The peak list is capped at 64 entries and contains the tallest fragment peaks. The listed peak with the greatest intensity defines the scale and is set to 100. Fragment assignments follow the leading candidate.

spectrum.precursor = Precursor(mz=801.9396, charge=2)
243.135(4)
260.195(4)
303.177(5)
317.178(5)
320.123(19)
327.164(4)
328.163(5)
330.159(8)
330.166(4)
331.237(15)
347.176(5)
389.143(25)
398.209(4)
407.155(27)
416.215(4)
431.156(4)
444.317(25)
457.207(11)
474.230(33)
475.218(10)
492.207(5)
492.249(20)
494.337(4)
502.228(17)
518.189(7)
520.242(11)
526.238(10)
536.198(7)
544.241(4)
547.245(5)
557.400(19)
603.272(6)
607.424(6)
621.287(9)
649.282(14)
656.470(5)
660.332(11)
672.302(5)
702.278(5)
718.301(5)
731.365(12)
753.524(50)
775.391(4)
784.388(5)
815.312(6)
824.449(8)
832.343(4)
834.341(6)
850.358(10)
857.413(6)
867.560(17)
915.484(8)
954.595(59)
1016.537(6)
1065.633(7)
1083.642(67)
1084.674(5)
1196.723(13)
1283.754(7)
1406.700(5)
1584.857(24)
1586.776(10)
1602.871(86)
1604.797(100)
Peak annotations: 260.195 [y2 +LK], 331.237 [y3 +A], 444.317 [y4 +L], 557.400 [y5 +I], 656.470 [y6 +V], 753.524 [y7 +P], 867.560 [y8 +N], 954.595 [y9 +S], 1083.642 [y10 +E], 1196.723 [y11 +I], 1283.754 [y12 +S], 320.123 [b3 +FGD], 407.155 [b4 +S], 520.242 [b5 +I], 649.282 [b6 +E], 850.358 [b8 +SN], 1065.633 [y10-H2O], 389.143 [b4-H2O], 502.228 [b5-H2O], 718.301 [b7-H2O], 832.343 [b8-H2O], 621.287 [a6], 1602.871 [parent], 243.135 [IE internal], 330.166 [SIE internal]
Putative IDs:
* FGDSIESNPVILALK - 0.99
PTMs: none | Chemical formula: C73H119N17O23 | Calculated mass: 1601.8665 Da | Precursor mass error: -1.1 ppm | Explained intensity: 57% | Backbone bonds with an ion: 11 of 14 | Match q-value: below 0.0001

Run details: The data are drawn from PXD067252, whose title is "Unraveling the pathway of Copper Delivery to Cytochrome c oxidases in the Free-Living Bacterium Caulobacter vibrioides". Organism of origin: Caulobacter vibrioides NA1000. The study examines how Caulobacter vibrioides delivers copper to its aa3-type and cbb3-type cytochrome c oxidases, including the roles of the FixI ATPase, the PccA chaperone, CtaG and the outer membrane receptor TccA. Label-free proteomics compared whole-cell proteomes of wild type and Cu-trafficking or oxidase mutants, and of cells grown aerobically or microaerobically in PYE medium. Sample conditions: strain: NA1000; material: whole cells. Enzyme used for proteolysis: trypsin. Measurements were performed with timsTOF Pro as the instrument.